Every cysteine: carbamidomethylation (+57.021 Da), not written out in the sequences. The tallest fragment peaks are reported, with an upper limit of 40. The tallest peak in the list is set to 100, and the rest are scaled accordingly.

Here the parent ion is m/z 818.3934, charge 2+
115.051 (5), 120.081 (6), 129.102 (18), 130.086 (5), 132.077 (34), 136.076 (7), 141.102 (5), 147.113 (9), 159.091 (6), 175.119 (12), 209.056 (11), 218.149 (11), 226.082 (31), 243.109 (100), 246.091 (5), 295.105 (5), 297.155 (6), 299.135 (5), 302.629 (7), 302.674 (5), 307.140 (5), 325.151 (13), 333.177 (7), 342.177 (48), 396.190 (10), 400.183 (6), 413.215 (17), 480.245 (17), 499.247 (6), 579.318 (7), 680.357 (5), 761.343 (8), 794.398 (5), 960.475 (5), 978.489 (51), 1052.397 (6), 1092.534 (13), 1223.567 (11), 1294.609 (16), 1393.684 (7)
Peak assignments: 147.113 -> y_1, 218.149 -> y_2, 333.177 -> y_3, 480.245 -> y_4, 579.318 -> y_5, 680.357 -> y_6, 794.398 -> y_7, 978.489 -> y_9, 1092.534 -> y_10, 1223.567 -> y_11, 1294.609 -> y_12, 1393.684 -> y_13, 243.109 -> b_2, 342.177 -> b_3, 413.215 -> b_4, 129.102 -> y_1-H2O, 130.086 -> y_1-NH3, 960.475 -> y_9-H2O, 226.082 -> b_2-NH3, 325.151 -> b_3-NH3, 396.190 -> b_4-NH3, 246.091 -> internal MN, 299.135 -> internal NPS, 400.183 -> internal PSNT, 499.247 -> internal PSNTV, 120.081 -> imm F
Leading candidate: NQVAMNPSNTVFDAK (99%)
Chemical formula: C69H110N20O24S; Theoretical neutral mass: 1634.7723 Da; Mass error: -0.0 ppm; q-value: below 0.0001

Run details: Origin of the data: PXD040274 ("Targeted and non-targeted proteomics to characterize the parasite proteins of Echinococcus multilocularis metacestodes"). Sample origin: Echinococcus multilocularis. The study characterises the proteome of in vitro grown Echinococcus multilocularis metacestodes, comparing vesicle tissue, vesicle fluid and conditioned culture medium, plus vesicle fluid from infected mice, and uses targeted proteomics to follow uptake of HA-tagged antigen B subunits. Conditions of this sample: material: metacestode vesicle tissue; method: nanoLC C18, Q Exactive, data-dependent label-free. Proteins were subjected to digestion with trypsin. Precursor fragmentation: HCD.